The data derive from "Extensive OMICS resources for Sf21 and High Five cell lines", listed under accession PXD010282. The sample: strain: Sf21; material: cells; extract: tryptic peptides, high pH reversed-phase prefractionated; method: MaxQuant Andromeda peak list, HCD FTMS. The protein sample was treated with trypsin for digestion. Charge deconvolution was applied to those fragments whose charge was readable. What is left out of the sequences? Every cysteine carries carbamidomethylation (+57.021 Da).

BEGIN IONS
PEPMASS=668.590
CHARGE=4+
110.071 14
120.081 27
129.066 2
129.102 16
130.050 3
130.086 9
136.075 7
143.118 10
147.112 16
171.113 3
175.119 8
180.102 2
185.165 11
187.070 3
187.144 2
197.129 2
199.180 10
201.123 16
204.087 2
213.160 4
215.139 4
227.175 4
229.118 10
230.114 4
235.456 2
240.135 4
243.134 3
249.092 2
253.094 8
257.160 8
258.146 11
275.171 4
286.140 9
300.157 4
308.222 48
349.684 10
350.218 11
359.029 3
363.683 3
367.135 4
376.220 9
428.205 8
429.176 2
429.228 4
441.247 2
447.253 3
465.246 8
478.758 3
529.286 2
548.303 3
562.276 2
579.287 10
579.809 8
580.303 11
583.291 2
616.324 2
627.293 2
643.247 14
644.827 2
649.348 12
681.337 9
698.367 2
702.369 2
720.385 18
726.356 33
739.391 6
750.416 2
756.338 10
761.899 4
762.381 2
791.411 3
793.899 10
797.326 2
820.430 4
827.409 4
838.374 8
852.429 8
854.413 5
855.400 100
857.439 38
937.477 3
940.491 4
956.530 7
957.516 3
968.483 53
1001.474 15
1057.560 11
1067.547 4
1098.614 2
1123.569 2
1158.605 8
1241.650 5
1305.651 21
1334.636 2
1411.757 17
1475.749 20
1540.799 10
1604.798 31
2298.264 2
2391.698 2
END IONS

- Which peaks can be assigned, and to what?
  147.112  y_1 +K
275.171  y_2 +Q
376.220  y_3 +T
447.253  y_4 +A
548.303  y_5 +T
649.348  y_6 +T
720.385  y_7 +A
857.439  y_8 +H
429.228  y_8²⁺
956.530  y_9 +V
478.758  y_9²⁺
1057.560  y_10 +T
529.286  y_10²⁺
1158.605  y_11 +T
579.809  y_11²⁺
1305.651  y_12 +M[Oxidation]
1475.749  y_14 +GL
1604.798  y_15 +E
852.429  y_16²⁺ +V
698.367  y_19³⁺ +FEI
213.160  b_2 +VI
350.218  b_3 +H
465.246  b_4 +D
579.287  b_5 +N
726.356  b_6 +F
363.683  b_6²⁺
855.400  b_7 +E
428.205  b_7²⁺
968.483  b_8 +I
1067.547  b_9 +V
129.102  y_1-H2O
130.086  y_1-NH3
257.160  y_2-H2O
258.146  y_2-NH3
180.102  y_3-NH3²⁺
702.369  y_7-H2O
1241.650  y_12-CH4SO
1411.757  y_14-CH4SO
1540.799  y_15-CH4SO
793.899  y_15-H2O²⁺
820.430  y_16-CH4SO²⁺
838.374  b_7-NH3
185.165  a_2
827.409  a_7
940.491  a_8
143.118  int. GL-CO
171.113  int. GL
187.070  int. EG
201.123  int. TV
215.139  int. EI-CO
229.118  int. VE
230.114  int. TQ
243.134  int. EI
249.092  int. M[Oxidation]T
253.094  int. HD
286.140  int. VEG
300.157  int. EGL
367.135  int. HDN
110.071  H immonium
120.081  F immonium

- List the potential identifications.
  VIHDNFEIVEGLM[Oxidation]TTVHATTATQK - 99%